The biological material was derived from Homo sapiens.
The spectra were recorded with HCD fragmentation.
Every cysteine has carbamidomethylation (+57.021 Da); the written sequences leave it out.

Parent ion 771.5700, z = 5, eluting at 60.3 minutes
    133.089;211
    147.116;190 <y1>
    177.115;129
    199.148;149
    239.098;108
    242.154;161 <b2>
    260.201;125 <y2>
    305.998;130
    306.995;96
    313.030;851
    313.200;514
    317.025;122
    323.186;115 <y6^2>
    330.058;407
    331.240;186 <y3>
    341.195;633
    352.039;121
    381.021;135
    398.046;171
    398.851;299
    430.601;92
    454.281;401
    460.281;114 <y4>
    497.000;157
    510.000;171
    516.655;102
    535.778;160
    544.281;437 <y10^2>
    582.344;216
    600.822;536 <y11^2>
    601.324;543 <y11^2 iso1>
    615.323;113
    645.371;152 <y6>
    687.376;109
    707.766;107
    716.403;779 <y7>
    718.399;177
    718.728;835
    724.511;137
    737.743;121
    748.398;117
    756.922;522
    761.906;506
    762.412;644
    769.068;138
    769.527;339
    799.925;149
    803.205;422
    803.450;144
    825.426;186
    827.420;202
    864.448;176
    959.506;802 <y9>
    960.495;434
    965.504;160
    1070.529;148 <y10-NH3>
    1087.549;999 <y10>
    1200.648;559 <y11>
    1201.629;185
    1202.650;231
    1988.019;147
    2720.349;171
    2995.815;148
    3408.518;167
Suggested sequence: QLQPPEDDDMNEDTVERIVRCIIQNEANAEALK
Posterior probability: 90%
Molecular formula: C159H261N47O60S2
Calculated monoisotopic mass: 3852.8258 Da
Intensity explained: 32%
Bonds covered: 10 of 32
Source protein: RELT-like protein 2 (RELL2, Q8NC24)
Location: 58-90
Residues whose order the peaks leave open: Q1-L2, Q3-I22, N25-E26, N28-A29